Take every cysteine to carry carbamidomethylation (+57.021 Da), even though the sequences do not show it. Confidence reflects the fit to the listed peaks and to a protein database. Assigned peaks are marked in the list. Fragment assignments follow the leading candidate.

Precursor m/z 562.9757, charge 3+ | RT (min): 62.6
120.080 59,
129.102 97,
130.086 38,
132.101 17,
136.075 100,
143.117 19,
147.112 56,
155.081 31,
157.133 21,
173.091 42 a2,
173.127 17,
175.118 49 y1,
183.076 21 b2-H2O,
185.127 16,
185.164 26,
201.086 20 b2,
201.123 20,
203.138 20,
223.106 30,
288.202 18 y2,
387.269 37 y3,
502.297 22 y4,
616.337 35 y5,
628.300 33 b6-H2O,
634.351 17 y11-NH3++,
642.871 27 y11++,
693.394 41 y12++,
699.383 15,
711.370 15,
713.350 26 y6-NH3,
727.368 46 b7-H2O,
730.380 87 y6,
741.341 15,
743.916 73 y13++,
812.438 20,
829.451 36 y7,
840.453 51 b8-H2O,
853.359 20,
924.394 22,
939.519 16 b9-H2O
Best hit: EATTSRVLVNNDVLR [very high, 99%]
Modifications: none
Monoisotopic mass: 1685.9060 Da
Error: -0.5 ppm
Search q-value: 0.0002
Measured neutral mass: 1685.905 Da
Order not shown by the fragments: E1-A2, S5-L8

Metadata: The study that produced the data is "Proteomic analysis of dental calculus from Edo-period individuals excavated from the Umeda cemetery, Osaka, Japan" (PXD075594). Palaeoproteomic analysis of dental calculus from premodern commoners buried in an urban cemetery, used to identify dietary proteins and assess the accessibility of food items. Calculus from each individual was extracted separately, and EDTA and pellet fractions were analysed by LC-MS/MS alongside bone collagen stable isotope analysis. Digestion was done with trypsin. Run on Q Exactive Plus, fragmented with HCD.